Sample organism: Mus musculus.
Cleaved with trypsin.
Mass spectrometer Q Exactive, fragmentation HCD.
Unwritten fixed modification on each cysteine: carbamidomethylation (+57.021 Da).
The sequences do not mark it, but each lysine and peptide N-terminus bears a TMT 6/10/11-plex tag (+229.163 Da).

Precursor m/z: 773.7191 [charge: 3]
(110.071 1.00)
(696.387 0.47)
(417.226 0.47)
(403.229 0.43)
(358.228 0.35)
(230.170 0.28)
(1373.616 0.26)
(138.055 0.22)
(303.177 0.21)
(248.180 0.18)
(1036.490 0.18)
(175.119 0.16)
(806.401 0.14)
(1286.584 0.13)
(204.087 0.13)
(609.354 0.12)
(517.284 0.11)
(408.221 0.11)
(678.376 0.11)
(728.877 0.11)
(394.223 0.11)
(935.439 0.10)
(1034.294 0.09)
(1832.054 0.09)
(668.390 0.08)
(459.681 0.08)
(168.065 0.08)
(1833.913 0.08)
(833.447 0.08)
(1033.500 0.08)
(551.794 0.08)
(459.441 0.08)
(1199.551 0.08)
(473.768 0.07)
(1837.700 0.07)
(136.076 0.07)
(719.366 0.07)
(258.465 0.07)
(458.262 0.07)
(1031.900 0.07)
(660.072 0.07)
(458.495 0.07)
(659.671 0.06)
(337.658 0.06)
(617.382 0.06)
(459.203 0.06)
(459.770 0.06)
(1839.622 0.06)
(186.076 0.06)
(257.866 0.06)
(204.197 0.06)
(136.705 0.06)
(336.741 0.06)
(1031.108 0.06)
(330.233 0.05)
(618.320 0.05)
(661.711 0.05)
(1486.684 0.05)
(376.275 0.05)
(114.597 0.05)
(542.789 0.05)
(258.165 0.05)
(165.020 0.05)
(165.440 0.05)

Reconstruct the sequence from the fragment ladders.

Precursor at m/z 773.7191 and 3+, hence neutral mass 2318.135 Da.

y ions read from the C-terminal end; the starting point is water plus a proton (19.018):
y1 175.119: +156.101 = R
y2 303.177: +128.058 = Q
y? 618.320: +315.143 = an unread stretch
y? 719.366: +101.046 = T
y? 806.401: +87.035 = S
y? 935.439: +129.038 = E
y? 1036.490: +101.051 = T
y? 1199.551: +163.061 = Y
y? 1286.584: +87.033 = S
y? 1373.616: +87.032 = S
Difference between MH+ and the last y ion: 945.53 = an unread stretch

The b ladder begins at 1.007 (a proton) and is read from the N-terminus:
b1 358.228: +357.221 = Q with the terminal +229.16
b? 609.354: +251.126 = an unread stretch
b? 696.387: +87.033 = S
b? 833.447: +137.060 = H

From b 833.447, y 1373.616 and the neutral mass: 113.09 = L/I

Partial sequence: Q[251.126]SHLSSYTEST[315.143]QR. I and L are not distinguished.

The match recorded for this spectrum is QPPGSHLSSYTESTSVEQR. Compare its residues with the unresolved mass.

- PPG: calculated 251.127, observed 251.126
- SVE: calculated 315.143, observed 315.143
Calculated mass 2318.134 Da; observed 2318.135 Da.

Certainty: 99%
Fragment assignments:
* 175.12 = y1
* 303.18 = y2
* 618.32 = y5
* 719.37 = y6
* 806.40 = y7
* 935.44 = y8
* 1036.49 = y9
* 1199.55 = y10
* 1286.58 = y11
* 1373.62 = y12
* 358.23 = b1
* 609.35 = b4
* 696.39 = b5
* 833.45 = b6
* 417.23 = b6++
* 473.77 = b7++
* 517.28 = b8++
* 678.38 = b5-H2O
* 408.22 = b6-H2O++
* 551.79 = b9-H2O++
* 330.23 = a1
* 668.39 = a5
* 110.07 = Imm-H
* 136.08 = Imm-Y
* 230.17 = tag ion